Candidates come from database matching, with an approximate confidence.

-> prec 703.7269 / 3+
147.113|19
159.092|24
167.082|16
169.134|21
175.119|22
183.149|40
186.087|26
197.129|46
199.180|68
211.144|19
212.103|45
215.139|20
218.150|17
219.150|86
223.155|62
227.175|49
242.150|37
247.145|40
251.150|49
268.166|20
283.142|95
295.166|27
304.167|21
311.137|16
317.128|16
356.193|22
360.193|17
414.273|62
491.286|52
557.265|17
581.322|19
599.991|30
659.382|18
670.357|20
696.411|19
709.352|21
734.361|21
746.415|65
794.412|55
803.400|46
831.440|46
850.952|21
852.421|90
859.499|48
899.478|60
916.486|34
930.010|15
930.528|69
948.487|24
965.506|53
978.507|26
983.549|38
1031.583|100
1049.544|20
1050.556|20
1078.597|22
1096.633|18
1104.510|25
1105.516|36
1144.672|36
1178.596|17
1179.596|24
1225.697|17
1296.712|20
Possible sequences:
1. HIALNTSDIITAISNLKER (prob. 99%)
Modified residues: none; Cleavages seen: 9 of 18; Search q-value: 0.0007; Protein's organism: Nematostella vectensis; Specificity: one end was not made by the enzyme
Fragment annotation: y(1) = 175.119, y(5) = 659.382, y(6) = 746.415, y(7) = 859.499, y(8) = 930.528, y(9) = 1031.583, y(10) = 1144.672, y(17)^2 = 930.010, b(2) = 251.150, b(8) = 852.421, b(9) = 965.506, b(10) = 1078.597, b(7)-18^2 = 360.193, b(9)-17 = 948.487, b(11)-18^2 = 581.322, a(2) = 223.155

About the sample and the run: Organism: Nematostella vectensis. The protein sample was treated with trypsin for digestion. Data were collected with HCD fragmentation on Q Exactive.